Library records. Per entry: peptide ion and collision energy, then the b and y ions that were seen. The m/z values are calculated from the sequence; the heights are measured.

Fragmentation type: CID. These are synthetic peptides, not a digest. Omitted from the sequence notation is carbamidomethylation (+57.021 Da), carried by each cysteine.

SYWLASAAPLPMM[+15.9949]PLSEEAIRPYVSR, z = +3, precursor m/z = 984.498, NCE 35
621.336 Th, 2 = y5+
779.372 Th, 3 = b7+
832.427 Th, 12 = y14++
850.409 Th, 12 = b8+
946.474 Th, 8 = y16++
947.462 Th, 2 = b9+
1003.016 Th, 1 = y17++
1051.542 Th, 100 = y18++
1087.061 Th, 37 = y19++
1122.579 Th, 9 = y20++
1166.095 Th, 13 = y21++
1201.614 Th, 6 = y22++

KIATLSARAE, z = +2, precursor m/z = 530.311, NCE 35
242.186 Th, 6 = b2+
313.223 Th, 4 = b3+
375.199 Th, 3 = y3+
414.271 Th, 4 = b4+
421.266 Th, 9 = b8++
446.236 Th, 7 = y4+
456.785 Th, 12 = b9++
466.264 Th, 2 = y9++
614.387 Th, 4 = b6+
646.352 Th, 20 = y6+
685.424 Th, 2 = b7+
747.400 Th, 27 = y7+
818.437 Th, 100 = y8+
931.521 Th, 47 = y9+

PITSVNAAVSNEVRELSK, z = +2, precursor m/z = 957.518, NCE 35
312.192 Th, 11 = b3+
347.229 Th, 4 = y3+
399.224 Th, 8 = b4+
476.271 Th, 4 = y4+
498.292 Th, 8 = b5+
531.283 Th, 2 = y9++
612.335 Th, 10 = b6+
616.336 Th, 2 = y11++
632.373 Th, 26 = y5+
651.854 Th, 3 = y12++
683.372 Th, 16 = b7+
708.876 Th, 7 = y13++
719.886 Th, 11 = b14++
731.441 Th, 27 = y6+
754.409 Th, 12 = b8+
758.410 Th, 8 = y14++
784.407 Th, 49 = b15++
801.926 Th, 24 = y15++
840.949 Th, 13 = b16++
852.450 Th, 80 = y16++
853.478 Th, 20 = b9+
860.484 Th, 13 = y7+
884.465 Th, 29 = b17++
908.992 Th, 13 = y17++
940.510 Th, 27 = b10+
974.527 Th, 19 = y8+
1054.553 Th, 3 = b11+
1061.559 Th, 100 = y9+
1160.627 Th, 65 = y10+
1183.595 Th, 18 = b12+
1231.664 Th, 66 = y11+
1282.664 Th, 8 = b13+
1302.701 Th, 38 = y12+
1416.744 Th, 83 = y13+
1438.765 Th, 12 = b14+
1515.812 Th, 10 = y14+
1567.807 Th, 16 = b15+
1602.845 Th, 12 = y15+
1680.891 Th, 28 = b16+
1703.892 Th, 9 = y16+
1767.924 Th, 7 = b17+

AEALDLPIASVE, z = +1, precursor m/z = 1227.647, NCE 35
500.235 Th, 5 = b5+
613.319 Th, 14 = b6+
615.335 Th, 100 = y6+
710.372 Th, 12 = b7+
728.419 Th, 17 = y7+
823.456 Th, 25 = b8+
843.446 Th, 4 = y8+
894.493 Th, 69 = b9+
956.530 Th, 5 = y9+
981.525 Th, 40 = b10+
1027.567 Th, 6 = y10+
1080.594 Th, 80 = b11+

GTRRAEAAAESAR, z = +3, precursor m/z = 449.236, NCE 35
158.092 Th, 12 = b3++
159.076 Th, 3 = b2+
175.119 Th, 29 = y1+
236.143 Th, 17 = b4++
246.156 Th, 7 = y2+
267.138 Th, 5 = y5++
271.662 Th, 12 = b5++
302.656 Th, 5 = y6++
315.178 Th, 6 = b3+
333.188 Th, 88 = y3+
336.183 Th, 100 = b6++
338.175 Th, 1 = y7++
371.701 Th, 74 = b7++
407.220 Th, 18 = b8++
438.215 Th, 59 = y9++
442.738 Th, 6 = b9++
462.231 Th, 48 = y4+
471.279 Th, 2 = b4+
507.260 Th, 94 = b10++
516.265 Th, 19 = y10++
533.268 Th, 85 = y5+
542.316 Th, 46 = b5+
550.776 Th, 79 = b11++
586.294 Th, 86 = b12++
604.305 Th, 51 = y6+
675.342 Th, 59 = y7+
804.385 Th, 6 = y8+
875.422 Th, 5 = y9+

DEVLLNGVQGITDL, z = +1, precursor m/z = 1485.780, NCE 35
570.313 Th, 20 = b5+
646.341 Th, 67 = y6+
684.356 Th, 13 = b6+
741.378 Th, 23 = b7+
802.430 Th, 37 = y8+
840.446 Th, 40 = b8+
916.473 Th, 40 = y9+
968.505 Th, 47 = b9+
1025.526 Th, 63 = b10+
1029.557 Th, 33 = y10+
1138.610 Th, 100 = b11+
1142.642 Th, 23 = y11+
1239.658 Th, 17 = b12+
1241.710 Th, 10 = y12+
1354.685 Th, 23 = b13+

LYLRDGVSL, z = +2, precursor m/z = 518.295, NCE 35
219.134 Th, 39 = y2+
277.155 Th, 27 = b2+
318.202 Th, 2 = y3+
359.698 Th, 2 = b6++
375.224 Th, 2 = y4+
380.222 Th, 2 = y7++
390.239 Th, 5 = b3+
409.232 Th, 4 = b7++
452.748 Th, 29 = b8++
461.753 Th, 5 = y8++
490.251 Th, 12 = y5+
546.340 Th, 10 = b4+
646.352 Th, 22 = y6+
661.367 Th, 6 = b5+
718.388 Th, 8 = b6+
759.436 Th, 96 = y7+
817.457 Th, 100 = b7+
904.489 Th, 21 = b8+
922.499 Th, 8 = y8+

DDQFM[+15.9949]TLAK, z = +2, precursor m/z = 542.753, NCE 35
216.644 Th, 2 = y4++
218.150 Th, 19 = y2+
231.061 Th, 13 = b2+
331.234 Th, 8 = y3+
359.120 Th, 23 = b3+
363.696 Th, 7 = y6++
427.726 Th, 63 = y7++
432.282 Th, 36 = y4+
485.239 Th, 37 = y8++
506.188 Th, 45 = b4+
579.317 Th, 45 = y5+
653.224 Th, 26 = b5+
726.385 Th, 100 = y6+
754.271 Th, 7 = b6+
854.444 Th, 17 = y7+
867.355 Th, 19 = b7+
938.392 Th, 25 = b8+

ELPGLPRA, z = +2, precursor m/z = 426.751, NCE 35
243.134 Th, 9 = b2+
305.687 Th, 100 = y6++
343.209 Th, 18 = y3+
382.227 Th, 6 = b7++
510.292 Th, 1 = b5+
513.314 Th, 2 = y5+
610.367 Th, 20 = y6+

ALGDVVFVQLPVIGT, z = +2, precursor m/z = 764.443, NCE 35
290.171 Th, 6 = y3+
357.177 Th, 6 = b4+
389.239 Th, 3 = y4+
456.245 Th, 15 = b5+
486.292 Th, 67 = y5+
555.314 Th, 51 = b6+
599.376 Th, 57 = y6+
702.382 Th, 50 = b7+
727.435 Th, 78 = y7+
801.451 Th, 78 = b8+
826.503 Th, 39 = y8+
929.509 Th, 57 = b9+
973.572 Th, 47 = y9+
1042.593 Th, 100 = b10+
1072.640 Th, 12 = y10+
1139.646 Th, 3 = b11+
1238.714 Th, 49 = b12+
1351.798 Th, 14 = b13+
1408.820 Th, 4 = b14+

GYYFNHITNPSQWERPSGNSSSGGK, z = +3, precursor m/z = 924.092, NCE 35
261.156 Th, 2 = y3+
347.162 Th, 1 = y8++
348.188 Th, 8 = y4+
384.155 Th, 8 = b3+
390.678 Th, 3 = y9++
435.220 Th, 4 = y5+
439.204 Th, 3 = y10++
448.208 Th, 2 = b7++
498.732 Th, 2 = b8++
517.255 Th, 7 = y11++
522.252 Th, 4 = y6+
531.224 Th, 7 = b4+
555.754 Th, 3 = b9++
581.776 Th, 4 = y12++
604.280 Th, 1 = b10++
636.295 Th, 4 = y7+
645.267 Th, 5 = b5+
647.796 Th, 4 = b11++
674.816 Th, 8 = y13++
693.316 Th, 7 = y8+
711.826 Th, 5 = b12++
738.845 Th, 9 = y14++
780.348 Th, 7 = y9+
782.326 Th, 27 = b6+
804.865 Th, 6 = b13++
830.887 Th, 100 = y16++
869.386 Th, 12 = b14++
877.401 Th, 32 = y10+
887.909 Th, 52 = y17++
895.410 Th, 54 = b7+
938.433 Th, 75 = y18++
947.437 Th, 7 = b15++
994.975 Th, 85 = y19++
996.457 Th, 25 = b8+
1033.502 Th, 11 = y11+
1039.479 Th, 9 = b17++
1063.504 Th, 69 = y20++
1067.990 Th, 6 = b18++
1110.500 Th, 14 = b9+
1120.526 Th, 41 = y21++
1125.012 Th, 3 = b19++
1162.545 Th, 7 = y12+
1168.528 Th, 8 = b20++
1194.060 Th, 24 = y22++
1207.553 Th, 5 = b10+
1212.044 Th, 7 = b21++
1255.560 Th, 4 = b22++
1275.591 Th, 10 = y23++
1284.070 Th, 2 = b23++
1294.585 Th, 4 = b11+
1312.581 Th, 7 = b24++
1348.624 Th, 8 = y13+
1357.123 Th, 1 = y24++
1422.644 Th, 3 = b12+
1476.683 Th, 3 = y14+
1563.715 Th, 1 = y15+
1660.767 Th, 6 = y16+
1774.810 Th, 2 = y17+

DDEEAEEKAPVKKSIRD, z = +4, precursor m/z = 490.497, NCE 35
231.061 Th, 7 = b2+
309.682 Th, 1 = y5++
360.104 Th, 1 = b3+
424.254 Th, 5 = y11+++
467.268 Th, 4 = y12+++
471.790 Th, 7 = y8++
507.309 Th, 2 = y9++
533.962 Th, 31 = y14+++
571.356 Th, 20 = y10++
576.976 Th, 100 = y15+++
609.315 Th, 2 = b16+++
615.318 Th, 9 = y16+++
618.357 Th, 4 = y5+
635.878 Th, 2 = y11++